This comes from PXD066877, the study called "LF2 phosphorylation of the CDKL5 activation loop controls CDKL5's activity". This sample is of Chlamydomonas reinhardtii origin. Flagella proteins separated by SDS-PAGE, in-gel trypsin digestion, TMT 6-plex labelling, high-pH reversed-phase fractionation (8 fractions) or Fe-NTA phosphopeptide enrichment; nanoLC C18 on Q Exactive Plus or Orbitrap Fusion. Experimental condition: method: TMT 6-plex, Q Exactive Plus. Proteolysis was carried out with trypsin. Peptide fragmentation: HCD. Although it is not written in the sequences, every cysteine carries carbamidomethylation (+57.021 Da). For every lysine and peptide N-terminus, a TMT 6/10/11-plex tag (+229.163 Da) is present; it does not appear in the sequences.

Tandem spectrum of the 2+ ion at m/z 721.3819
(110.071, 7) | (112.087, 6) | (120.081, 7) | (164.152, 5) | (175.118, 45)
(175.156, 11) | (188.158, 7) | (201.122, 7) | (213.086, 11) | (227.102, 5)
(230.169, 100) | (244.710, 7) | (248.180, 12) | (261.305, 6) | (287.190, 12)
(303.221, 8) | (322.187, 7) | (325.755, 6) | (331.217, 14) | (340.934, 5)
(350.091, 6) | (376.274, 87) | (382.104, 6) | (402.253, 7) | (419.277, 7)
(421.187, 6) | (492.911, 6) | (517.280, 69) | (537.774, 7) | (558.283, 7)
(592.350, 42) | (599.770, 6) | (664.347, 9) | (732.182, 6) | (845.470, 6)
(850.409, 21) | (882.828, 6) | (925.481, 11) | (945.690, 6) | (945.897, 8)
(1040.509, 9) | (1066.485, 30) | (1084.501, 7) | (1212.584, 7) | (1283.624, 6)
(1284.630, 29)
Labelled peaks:
230.17 cleaved tag
376.27 y1
517.28 b3
592.35 y3
1066.49 b8
850.41 b6
331.22 b1
925.48 y6
664.35 b4
1040.51 y7
303.22 a1
120.08 immonium F
402.25 b2
Putative peptide: TADFADTDK
Certainty: 0.99
Modified residues: only the fixed ones; Monoisotopic mass: 1440.7502 Da; Precursor mass error: -0.7 ppm; Intensity explained: 59%; Backbone bonds with an ion: 6 of 8; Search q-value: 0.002; Source protein: Crossover junction endonuclease MUS81-like HHH domain-containing protein (CHLRE_09g388726v5, A0A2K3DDZ0); Protein positions: 213-221; Precursor neutral mass: 1440.749 Da; Order taken from the database: A5-D6, T7-D8